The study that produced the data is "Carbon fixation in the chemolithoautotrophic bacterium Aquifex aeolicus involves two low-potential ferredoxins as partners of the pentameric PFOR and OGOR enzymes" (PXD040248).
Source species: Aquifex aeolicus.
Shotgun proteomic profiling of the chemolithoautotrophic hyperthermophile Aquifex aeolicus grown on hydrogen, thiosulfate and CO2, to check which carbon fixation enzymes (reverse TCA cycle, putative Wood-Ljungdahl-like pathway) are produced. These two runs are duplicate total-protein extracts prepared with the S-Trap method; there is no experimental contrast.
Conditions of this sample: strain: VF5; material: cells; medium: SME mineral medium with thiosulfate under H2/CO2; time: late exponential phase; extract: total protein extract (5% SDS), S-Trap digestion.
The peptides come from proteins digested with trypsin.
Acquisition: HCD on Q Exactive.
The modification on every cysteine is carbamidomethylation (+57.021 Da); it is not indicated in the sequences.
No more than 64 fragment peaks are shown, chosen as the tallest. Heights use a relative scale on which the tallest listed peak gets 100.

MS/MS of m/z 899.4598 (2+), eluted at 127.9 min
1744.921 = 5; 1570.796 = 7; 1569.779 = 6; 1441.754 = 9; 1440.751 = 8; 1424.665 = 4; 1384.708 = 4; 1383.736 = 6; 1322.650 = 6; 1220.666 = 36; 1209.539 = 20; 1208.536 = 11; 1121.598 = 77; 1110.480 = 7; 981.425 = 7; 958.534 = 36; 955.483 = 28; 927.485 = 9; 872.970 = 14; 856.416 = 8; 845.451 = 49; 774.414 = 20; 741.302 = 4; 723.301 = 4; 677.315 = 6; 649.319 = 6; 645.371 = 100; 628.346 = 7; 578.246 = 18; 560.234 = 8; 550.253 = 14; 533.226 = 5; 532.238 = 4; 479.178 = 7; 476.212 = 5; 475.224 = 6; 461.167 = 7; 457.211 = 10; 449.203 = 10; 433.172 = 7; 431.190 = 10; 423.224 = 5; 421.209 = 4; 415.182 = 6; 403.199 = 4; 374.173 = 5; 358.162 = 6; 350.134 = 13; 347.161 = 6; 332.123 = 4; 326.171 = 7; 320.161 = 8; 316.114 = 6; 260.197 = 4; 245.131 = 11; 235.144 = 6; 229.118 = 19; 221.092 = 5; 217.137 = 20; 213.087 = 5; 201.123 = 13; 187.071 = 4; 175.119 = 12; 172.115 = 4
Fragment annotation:
y1+ 175.119
y5+ 645.371
y6+ 774.414
y7+ 845.451
y7++ 423.224
y8+ 958.534
y9+ 1121.598
y10+ 1220.666
y11+ 1383.736
y12+ 1440.751
b2+ 229.118
b3+ 358.162
b4+ 415.182
b5+ 578.246
b6+ 677.315
y5-NH3+ 628.346
b5-H2O+ 560.234
a2+ 201.123
a5+ 550.253
a6+ 649.319
int EG 187.071
int GY 221.092
int EEG 316.114
int GYV 320.161
int EGY-H2O 332.123
int EGY 350.134
int EGYV 449.203
int EEGY 479.178
y12+ M+1 1441.754
First choice: VEEGYVYIAEPPLYR
Reliability: almost certain, 99%
Modifications: none; Calculated mass: 1796.8985 Da; Precursor error: +3.6 ppm; Matched intensity: 65%; Bonds covered: 10 of 14; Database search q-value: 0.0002; Protein: Type 2 topoisomerase subunit B (gyrB, O67137); Position in protein: 526-540; Measured neutral mass: 1796.905 Da; Termini: one end was not made by the enzyme